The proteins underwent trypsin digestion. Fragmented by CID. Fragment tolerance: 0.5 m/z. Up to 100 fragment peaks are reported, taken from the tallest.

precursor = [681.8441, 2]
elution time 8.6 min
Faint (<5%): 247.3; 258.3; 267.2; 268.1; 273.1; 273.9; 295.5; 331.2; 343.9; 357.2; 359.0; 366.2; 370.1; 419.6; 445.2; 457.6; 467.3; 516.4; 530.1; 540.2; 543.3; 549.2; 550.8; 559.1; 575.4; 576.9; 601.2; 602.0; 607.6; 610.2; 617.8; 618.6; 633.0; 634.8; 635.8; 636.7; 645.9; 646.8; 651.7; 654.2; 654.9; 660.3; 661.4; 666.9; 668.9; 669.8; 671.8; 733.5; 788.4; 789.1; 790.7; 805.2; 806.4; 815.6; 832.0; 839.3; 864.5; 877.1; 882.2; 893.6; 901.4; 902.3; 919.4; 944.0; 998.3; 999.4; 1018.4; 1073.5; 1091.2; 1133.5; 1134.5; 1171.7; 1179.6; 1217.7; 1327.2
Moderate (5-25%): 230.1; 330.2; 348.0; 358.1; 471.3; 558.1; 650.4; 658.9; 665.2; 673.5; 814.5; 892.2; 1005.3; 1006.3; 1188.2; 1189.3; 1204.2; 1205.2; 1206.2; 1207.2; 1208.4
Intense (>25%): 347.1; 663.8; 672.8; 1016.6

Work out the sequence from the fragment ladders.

Taking the precursor at m/z 681.8441 with its charge of 2+, we get a neutral mass of 1361.674 Da.

y series | from C-terminus | start H2O + H+ (19.018):
y(n) 347.1: +328.1 = a gap of unknown composition
y(n) 549.2: +202.1 = a mass that would fit A + M, or D + S, or T + T
y(n) 805.2: +256.0 = tentatively Q + Q
y(n) 892.2: +87.0 = S
y(n) 1005.3: +113.1 = L/I
MH+ minus the last y ion: 357.4 = Q with the terminal +229.16

b series, N-terminal end first, starting from the mass of a proton (1.007):
b1 358.1: +357.1 = Q with the terminal +229.16
b2 471.3: +113.2 = L/I
b3 558.1: +86.8 = S
b5 814.5: +256.4 = tentatively Q + Q
b7 1016.6: +202.1 = a mass that would fit A + M, or D + S, or T + T
b9 1188.2: +171.6 = a mass that would fit A + T, or D + G
Last b -> MH+ - H2O (whole peptide): 156.5 = R

Together the steps give [TMT6plex]-QLS<256.4><202.1><171.6>R, with each open stretch written as its mass. L is written for L/I.

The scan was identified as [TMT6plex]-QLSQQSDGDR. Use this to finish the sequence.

- QQ: calculated 256.117, observed 256.4
- SD: calculated 202.059, observed 202.1
- GD: calculated 172.048, observed 171.6
The peptide's calculated mass is 1361.674 Da.

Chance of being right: 0.99
Fragment annotation: y3 = 347.1; b1 = 358.1; b1 13C = 359.0; y4-NH3 = 445.2; b2 = 471.3; b3-H2O = 540.2; y5 = 549.2; b3 = 558.1; b3 13C = 559.1; precursor-H2O 2+ = 672.8; y7 = 805.2; b5 = 814.5; b5 13C = 815.6; y8 = 892.2; b7-H2O = 998.3; y9 = 1005.3; y9 13C = 1006.3; b7 = 1016.6; b9 = 1188.2